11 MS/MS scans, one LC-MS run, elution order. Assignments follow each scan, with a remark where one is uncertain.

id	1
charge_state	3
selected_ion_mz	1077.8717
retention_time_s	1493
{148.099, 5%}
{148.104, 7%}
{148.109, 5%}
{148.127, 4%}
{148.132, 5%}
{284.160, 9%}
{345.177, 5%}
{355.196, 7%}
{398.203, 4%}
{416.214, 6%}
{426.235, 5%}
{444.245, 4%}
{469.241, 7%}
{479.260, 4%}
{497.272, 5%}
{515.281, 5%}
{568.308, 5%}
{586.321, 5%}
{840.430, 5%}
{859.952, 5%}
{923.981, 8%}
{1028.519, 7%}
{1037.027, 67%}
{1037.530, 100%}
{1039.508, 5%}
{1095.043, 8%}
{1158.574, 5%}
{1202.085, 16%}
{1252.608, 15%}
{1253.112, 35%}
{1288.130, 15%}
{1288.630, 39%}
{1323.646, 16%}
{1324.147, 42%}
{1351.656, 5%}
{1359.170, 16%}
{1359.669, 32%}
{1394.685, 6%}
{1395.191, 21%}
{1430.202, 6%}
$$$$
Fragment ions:
* 284.160 = b3-H2O
* 345.177 = int. TTAA
* 355.196 = b4-H2O
* 426.235 = b5-H2O
* 444.245 = b5
* 497.272 = b6-H2O
* 515.281 = b6
* 568.308 = b7-H2O
* 586.321 = b7
* 840.430 = y8
* 859.952 = y15²⁺
* 923.981 = y16²⁺
* 1028.519 = y18-NH3²⁺
* 1037.027 = y18²⁺
* 1037.530 = y18²⁺ M+1
* 1158.574 = y20²⁺
* 1202.085 = y21²⁺
* 1252.608 = y22²⁺
* 1253.112 = y22²⁺ M+1
* 1288.130 = y23²⁺
* 1288.630 = y23²⁺ M+1
* 1323.646 = y24²⁺
* 1324.147 = y24²⁺ M+1
* 1359.170 = y25²⁺
* 1359.669 = y25²⁺ M+1
* 1394.685 = y26²⁺
* 1430.202 = y27²⁺
Candidate peptides:
* VTTAAAAAATSQDPEQHLTELREPAPGTNQR (90%)
Modified residues: none
Matched intensity: 85%
Backbone bonds with an ion: 12 of 30
Source protein: COP9 signalosome complex subunit 7a (COPS7A, Q9UBW8)
Residues: 222-252
Precursor neutral mass: 3230.593 Da

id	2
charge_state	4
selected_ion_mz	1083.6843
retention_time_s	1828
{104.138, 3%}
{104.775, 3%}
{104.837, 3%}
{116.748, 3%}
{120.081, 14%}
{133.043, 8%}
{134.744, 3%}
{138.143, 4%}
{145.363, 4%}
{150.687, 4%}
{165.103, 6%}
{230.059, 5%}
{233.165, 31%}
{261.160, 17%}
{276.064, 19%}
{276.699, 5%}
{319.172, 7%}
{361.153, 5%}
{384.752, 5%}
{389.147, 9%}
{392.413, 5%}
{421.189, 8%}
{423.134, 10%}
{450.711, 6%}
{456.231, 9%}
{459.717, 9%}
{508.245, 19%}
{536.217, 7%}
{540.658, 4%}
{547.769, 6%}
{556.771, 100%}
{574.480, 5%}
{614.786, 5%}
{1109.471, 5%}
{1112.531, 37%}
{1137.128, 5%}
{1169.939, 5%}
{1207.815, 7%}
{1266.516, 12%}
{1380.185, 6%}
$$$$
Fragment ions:
* 120.081 = immonium F
* 133.043 = immonium C(cam)
* 233.165 = a2
* 261.160 = b2
* 276.064 = int. C[Carbamidomethyl]D
* 319.172 = y3
* 389.147 = int. C[Carbamidomethyl]DI
* 421.189 = b3
* 423.134 = int. FC[Carbamidomethyl]D
* 450.711 = y8-H2O²⁺
* 456.231 = y4
* 459.717 = y8²⁺
* 508.245 = y9²⁺
* 536.217 = b4
* 547.769 = y10-H2O²⁺
* 556.771 = y10²⁺
* 1112.531 = y10
Candidate peptides:
* LFC[Carbamidomethyl]DIC[Carbamidomethyl]DC[Carbamidomethyl]FDLHDTEDC[Carbamidomethyl]PTQAQM[Oxidation]SEDPPHSTHHGSR (60%)
Precursor neutral mass: 4330.708 Da

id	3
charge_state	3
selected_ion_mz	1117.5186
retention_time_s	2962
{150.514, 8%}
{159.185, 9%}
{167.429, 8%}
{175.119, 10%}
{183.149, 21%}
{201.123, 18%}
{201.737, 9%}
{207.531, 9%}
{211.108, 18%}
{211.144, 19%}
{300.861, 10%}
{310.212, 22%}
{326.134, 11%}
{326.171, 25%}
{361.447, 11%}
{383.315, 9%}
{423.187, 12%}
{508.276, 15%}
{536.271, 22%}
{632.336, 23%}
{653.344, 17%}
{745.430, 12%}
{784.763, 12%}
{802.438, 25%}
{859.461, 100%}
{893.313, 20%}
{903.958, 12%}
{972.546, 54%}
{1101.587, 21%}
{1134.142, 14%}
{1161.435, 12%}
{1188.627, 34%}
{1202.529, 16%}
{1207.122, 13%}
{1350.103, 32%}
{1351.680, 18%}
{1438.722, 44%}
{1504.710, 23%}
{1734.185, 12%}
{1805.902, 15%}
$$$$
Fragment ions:
* 175.119 = y1
* 183.149 = int. PL-CO
* 201.123 = a2
* 211.108 = b2-H2O
* 211.144 = int. PL
* 310.212 = int. PLV
* 326.134 = b3-H2O
* 326.171 = int. DPL
* 423.187 = b4-H2O
* 536.271 = b5-H2O
* 632.336 = y5
* 653.344 = b6
* 745.430 = y6
* 802.438 = y7
* 859.461 = y8
* 972.546 = y9
* 1101.587 = y10
* 1188.627 = y11
* 1202.529 = y22-NH3²⁺
* 1351.680 = y12
* 1438.722 = y13
* 1805.902 = y17
Candidate peptides:
* EVDPLVYNM[Oxidation]SHEDPGNVSYSEIGGLSEQIR (90%)
Modified residues: oxidation on M9
Matched intensity: 70%
Backbone bonds with an ion: 12 of 29
Source protein: 26S proteasome regulatory subunit 10B (PSMC6, P62333)
Residues: 114-143
Precursor neutral mass: 3349.534 Da

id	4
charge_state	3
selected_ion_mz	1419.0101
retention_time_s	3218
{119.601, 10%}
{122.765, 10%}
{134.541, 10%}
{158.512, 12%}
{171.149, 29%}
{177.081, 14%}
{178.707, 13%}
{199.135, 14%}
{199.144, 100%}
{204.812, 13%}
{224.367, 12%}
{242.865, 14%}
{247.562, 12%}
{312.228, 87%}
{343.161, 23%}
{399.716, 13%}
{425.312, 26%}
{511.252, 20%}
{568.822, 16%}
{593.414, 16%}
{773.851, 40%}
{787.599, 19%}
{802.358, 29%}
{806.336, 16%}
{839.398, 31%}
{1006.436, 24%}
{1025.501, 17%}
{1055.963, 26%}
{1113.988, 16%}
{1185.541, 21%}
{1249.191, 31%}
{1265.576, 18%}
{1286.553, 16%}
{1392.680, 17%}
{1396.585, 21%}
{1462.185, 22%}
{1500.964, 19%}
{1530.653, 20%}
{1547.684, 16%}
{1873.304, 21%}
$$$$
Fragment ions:
* 171.149 = a2
* 199.144 = b2
* 312.228 = b3
* 425.312 = b4
* 773.851 = y13²⁺
* 802.358 = y14²⁺
* 839.398 = y7
* 1025.501 = y9
* 1185.541 = y10
Candidate peptides:
* VVLLSNTQTQYSIEIQNVDVYDEGPYTC[Carbamidomethyl]SVQTDNHPK (60%)
Precursor neutral mass: 4254.008 Da

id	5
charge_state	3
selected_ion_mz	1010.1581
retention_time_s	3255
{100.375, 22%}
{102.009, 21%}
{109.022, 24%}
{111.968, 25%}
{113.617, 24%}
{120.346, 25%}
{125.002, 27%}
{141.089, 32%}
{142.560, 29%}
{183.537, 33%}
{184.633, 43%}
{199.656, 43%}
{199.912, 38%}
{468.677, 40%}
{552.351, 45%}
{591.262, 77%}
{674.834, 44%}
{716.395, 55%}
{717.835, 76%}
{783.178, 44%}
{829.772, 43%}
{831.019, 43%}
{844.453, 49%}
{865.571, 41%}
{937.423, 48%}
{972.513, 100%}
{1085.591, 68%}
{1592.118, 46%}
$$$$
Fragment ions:
* 591.262 = b10²⁺
* 716.395 = y6
* 717.835 = b13-H2O²⁺
* 844.453 = y7
* 972.513 = y8
* 1085.591 = y9
Candidate peptides:
* SELEDRHQADIASYQEAIQQLDAELR (60%)
Precursor neutral mass: 3027.452 Da

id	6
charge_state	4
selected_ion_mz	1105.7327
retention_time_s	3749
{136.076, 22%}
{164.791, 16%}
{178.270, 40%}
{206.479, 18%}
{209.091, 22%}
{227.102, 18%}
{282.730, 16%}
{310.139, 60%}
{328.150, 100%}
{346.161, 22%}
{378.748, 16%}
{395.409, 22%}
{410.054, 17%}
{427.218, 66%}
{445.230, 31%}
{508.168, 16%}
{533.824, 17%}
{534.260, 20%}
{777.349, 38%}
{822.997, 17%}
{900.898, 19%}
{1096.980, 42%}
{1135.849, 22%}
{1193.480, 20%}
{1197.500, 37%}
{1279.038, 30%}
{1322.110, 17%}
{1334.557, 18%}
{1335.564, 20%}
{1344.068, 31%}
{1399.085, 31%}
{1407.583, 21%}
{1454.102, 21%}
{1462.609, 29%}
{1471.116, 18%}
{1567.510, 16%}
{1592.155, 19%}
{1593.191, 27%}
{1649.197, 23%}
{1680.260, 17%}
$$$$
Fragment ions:
* 136.076 = immonium Y
* 227.102 = b2-H2O
* 328.150 = b3-H2O
* 346.161 = b3
* 427.218 = b4-H2O
* 445.230 = b4
* 508.168 = int. DYDN
* 534.260 = y5
* 777.349 = y7
* 1193.480 = y10
* 1197.500 = y20²⁺
* 1279.038 = y21²⁺
* 1334.557 = y22-NH3²⁺
* 1407.583 = y12
* 1462.609 = y24-NH3²⁺
* 1471.116 = y24²⁺
* 1592.155 = y26²⁺
Candidate peptides:
* [Acetyl]-TTTVATDYDNIEIQQQYSDVNNRWDVDDWDNENSSAR (90%)
Modified residues: acetylation on the N-terminus
Matched intensity: 49%
Backbone bonds with an ion: 10 of 36
Source protein: Spectrin beta chain, non-erythrocytic 1 (SPTBN1, Q01082)
Residues: 2-38
Precursor neutral mass: 4418.902 Da

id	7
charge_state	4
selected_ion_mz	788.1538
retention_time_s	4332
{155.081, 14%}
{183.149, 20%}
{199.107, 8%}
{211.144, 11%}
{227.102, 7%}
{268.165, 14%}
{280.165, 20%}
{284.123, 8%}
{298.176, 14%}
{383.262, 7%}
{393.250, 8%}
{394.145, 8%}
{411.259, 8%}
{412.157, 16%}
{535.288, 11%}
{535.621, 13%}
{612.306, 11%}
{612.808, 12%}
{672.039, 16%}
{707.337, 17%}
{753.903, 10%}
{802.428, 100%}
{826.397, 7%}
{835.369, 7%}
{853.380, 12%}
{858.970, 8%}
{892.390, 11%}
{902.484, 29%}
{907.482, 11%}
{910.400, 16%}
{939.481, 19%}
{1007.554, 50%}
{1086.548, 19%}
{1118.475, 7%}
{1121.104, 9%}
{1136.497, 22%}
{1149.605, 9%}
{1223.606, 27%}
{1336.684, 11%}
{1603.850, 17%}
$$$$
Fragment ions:
* 155.081 = int. PG
* 183.149 = int. PL-CO
* 199.107 = int. PT
* 211.144 = int. PL
* 227.102 = int. PE
* 268.165 = int. LPG
* 280.165 = int. PLS-H2O
* 284.123 = int. GPE
* 298.176 = int. PLS
* 411.259 = int. PLSL
* 412.157 = b7-H2O
* 535.288 = y13³⁺
* 535.621 = y13³⁺ M+1
* 612.306 = y9²⁺
* 612.808 = y9²⁺ M+1
* 672.039 = y17³⁺
* 753.903 = y12²⁺
* 802.428 = y13²⁺
* 826.397 = y6
* 835.369 = b12-H2O
* 853.380 = b12
* 858.970 = y14²⁺
* 892.390 = b13-H2O
* 902.484 = y15²⁺
* 907.482 = y25³⁺
* 910.400 = b13
* 939.481 = y7
* 1007.554 = y17²⁺
* 1086.548 = y8
* 1136.497 = b15
* 1223.606 = y9
* 1336.684 = y10
* 1603.850 = y13
Candidate peptides:
* GGGGGGSPGPTAGPEPLSLPGILHFIQHEWAR (90%)
Modified residues: none
Matched intensity: 90%
Backbone bonds with an ion: 13 of 31
Source protein: Striatin-4 (STRN4, Q9NRL3)
Residues: 47-78
Precursor neutral mass: 3148.586 Da

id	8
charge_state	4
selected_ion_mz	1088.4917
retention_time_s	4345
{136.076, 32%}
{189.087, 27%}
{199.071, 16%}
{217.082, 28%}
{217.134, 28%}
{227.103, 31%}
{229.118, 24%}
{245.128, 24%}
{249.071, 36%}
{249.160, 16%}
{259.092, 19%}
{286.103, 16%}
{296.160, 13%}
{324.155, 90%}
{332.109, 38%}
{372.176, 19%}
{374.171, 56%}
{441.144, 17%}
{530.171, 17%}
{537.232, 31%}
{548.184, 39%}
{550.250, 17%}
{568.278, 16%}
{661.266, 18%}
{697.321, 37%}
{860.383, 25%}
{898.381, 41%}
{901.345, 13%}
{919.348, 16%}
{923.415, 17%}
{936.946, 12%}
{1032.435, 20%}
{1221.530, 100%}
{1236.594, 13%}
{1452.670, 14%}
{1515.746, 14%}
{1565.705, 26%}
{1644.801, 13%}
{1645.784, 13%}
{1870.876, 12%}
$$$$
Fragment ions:
* 136.076 = immonium Y
* 189.087 = a2
* 199.071 = b2-H2O
* 217.082 = b2
* 217.134 = int. PF-CO
* 227.103 = int. EP
* 229.118 = int. DI
* 245.128 = int. PF
* 249.071 = y2
* 259.092 = int. EE
* 286.103 = b3-H2O
* 324.155 = int. PEP
* 332.109 = int. SED
* 372.176 = int. IEE
* 374.171 = int. EPF
* 530.171 = b5-H2O
* 537.232 = int. PFEY
* 548.184 = b5
* 550.250 = int. PEPPE
* 568.278 = int. PPEPF
* 661.266 = b6
* 697.321 = int. PPEPFE
* 898.381 = y7
* 901.345 = b8-H2O
* 919.348 = b8
* 1032.435 = b9
* 1221.530 = y10
* 1452.670 = b26²⁺
* 1565.705 = b28²⁺
Candidate peptides:
* DTSEDIEELVEPVAAHGPKIEEEEQEPEPPEPFEYIDD (60%)
Precursor neutral mass: 4349.938 Da

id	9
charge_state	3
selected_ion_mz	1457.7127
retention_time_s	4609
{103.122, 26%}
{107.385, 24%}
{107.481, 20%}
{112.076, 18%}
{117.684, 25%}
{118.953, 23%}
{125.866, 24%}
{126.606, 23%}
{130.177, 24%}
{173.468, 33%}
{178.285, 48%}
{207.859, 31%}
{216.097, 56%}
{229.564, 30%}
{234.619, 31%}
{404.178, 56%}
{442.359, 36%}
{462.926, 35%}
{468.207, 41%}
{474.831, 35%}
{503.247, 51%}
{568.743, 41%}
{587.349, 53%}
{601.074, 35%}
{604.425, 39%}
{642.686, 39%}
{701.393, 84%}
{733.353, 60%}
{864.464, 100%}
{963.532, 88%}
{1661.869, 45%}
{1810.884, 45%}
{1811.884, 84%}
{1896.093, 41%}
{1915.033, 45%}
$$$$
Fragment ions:
* 404.178 = b4
* 503.247 = b5
* 587.349 = y5
* 701.393 = y6
* 733.353 = b7-H2O
* 864.464 = y7
* 963.532 = y8
* 1810.884 = y31²⁺
Candidate peptides:
* TSSQVTFPIDFFEHNQQLTDVEFGGNDLLQVYNAQQIK (60%)
Precursor neutral mass: 4370.116 Da

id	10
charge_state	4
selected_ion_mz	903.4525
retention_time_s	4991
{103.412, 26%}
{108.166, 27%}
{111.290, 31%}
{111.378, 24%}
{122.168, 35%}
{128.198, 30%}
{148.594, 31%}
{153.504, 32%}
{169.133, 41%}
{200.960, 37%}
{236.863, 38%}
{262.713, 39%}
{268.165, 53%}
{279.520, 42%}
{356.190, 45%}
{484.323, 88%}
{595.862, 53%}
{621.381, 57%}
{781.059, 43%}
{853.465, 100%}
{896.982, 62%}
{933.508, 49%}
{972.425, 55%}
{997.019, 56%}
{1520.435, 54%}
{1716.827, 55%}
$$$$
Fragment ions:
* 268.165 = int. PLG
* 484.323 = y4
* 621.381 = y5
* 853.465 = y15²⁺
* 896.982 = y16²⁺
* 997.019 = y18²⁺
Candidate peptides:
* SVPVSAGGEGETSPYSLEASPLGQLMNMLSHPVIR (60%)
Precursor neutral mass: 3609.781 Da

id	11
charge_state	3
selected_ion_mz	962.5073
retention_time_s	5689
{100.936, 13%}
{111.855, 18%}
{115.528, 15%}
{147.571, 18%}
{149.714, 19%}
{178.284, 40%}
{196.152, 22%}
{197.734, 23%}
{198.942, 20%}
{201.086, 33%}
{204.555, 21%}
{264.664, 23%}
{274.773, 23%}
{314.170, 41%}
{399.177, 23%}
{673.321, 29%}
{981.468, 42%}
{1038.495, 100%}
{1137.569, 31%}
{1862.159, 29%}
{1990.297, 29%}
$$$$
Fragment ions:
* 201.086 = b2
* 314.170 = b3
* 673.321 = b6
* 981.468 = y8
* 1038.495 = y9
* 1137.569 = y10
Candidate peptides:
* EALLMDPVDGPILASLLVGPC[Carbamidomethyl]ALEYTK (60%)
Precursor neutral mass: 2884.500 Da

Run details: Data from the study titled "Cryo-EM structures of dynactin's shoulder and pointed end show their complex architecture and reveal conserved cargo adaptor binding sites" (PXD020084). The biological material was derived from Homo sapiens. Structural study of the dynactin complex combining cryo-EM with crosslinking mass spectrometry to build models of the shoulder and pointed end. Purified dynactin was crosslinked with BS3, digested, and crosslinked peptides were enriched by strong cation exchange and size exclusion chromatography fractionation before LC-MS/MS; crosslinks support subunit assignment. Cleaved with trypsin. The instrument in this experiment was Orbitrap Fusion Lumos.